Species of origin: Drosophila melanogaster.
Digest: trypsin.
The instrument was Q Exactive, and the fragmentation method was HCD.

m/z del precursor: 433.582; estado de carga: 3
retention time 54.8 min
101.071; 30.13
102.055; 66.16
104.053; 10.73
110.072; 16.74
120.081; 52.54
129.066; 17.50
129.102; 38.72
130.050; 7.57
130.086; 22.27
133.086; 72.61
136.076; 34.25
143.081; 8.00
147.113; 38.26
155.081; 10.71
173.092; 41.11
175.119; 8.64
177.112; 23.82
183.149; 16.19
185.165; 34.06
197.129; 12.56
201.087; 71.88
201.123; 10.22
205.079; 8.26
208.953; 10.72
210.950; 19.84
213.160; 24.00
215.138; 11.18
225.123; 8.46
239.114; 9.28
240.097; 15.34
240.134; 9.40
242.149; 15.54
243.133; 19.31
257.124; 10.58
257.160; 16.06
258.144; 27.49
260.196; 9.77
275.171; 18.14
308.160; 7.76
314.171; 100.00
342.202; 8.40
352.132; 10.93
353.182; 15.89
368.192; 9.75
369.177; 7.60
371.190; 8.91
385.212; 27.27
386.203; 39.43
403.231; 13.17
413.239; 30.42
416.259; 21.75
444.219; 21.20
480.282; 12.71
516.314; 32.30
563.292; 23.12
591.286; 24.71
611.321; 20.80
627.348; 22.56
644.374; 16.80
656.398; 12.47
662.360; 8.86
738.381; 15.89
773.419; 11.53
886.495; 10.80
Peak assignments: 147.113 y_1+ +K; 275.171 y_2+ +Q; 403.231 y_3+ +Q; 516.314 y_4+ +I; 644.374 y_5+ +Q; 773.419 y_6+ +E; 886.495 y_7+ +L; 201.087 b_2+ +AE; 314.171 b_3+ +L; 413.239 b_4+ +V; 129.102 y_1-H2O+; 130.086 y_1-NH3+; 257.160 y_2-H2O+; 258.144 y_2-NH3+; 386.203 y_3-NH3+; 627.348 y_5-NH3+; 173.092 a_2+; 342.202 int ELV; 353.182 int LEQ-H2O; 371.190 int LEQ; 101.071 imm Q; 102.055 imm E
Candidates, best first:
* AELVLEQIQQK (99%)
Modifications: none; Formula: C57H99N15O19; Matched intensity: 48%; Backbone bonds with an ion: 9 of 10; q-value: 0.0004; Source protein: Protein panoramix (Panx, Q9W2H9); Protein's organism: Drosophila melanogaster; Precursor neutral mass: 1297.724 Da; Order not shown by the fragments: A1-E2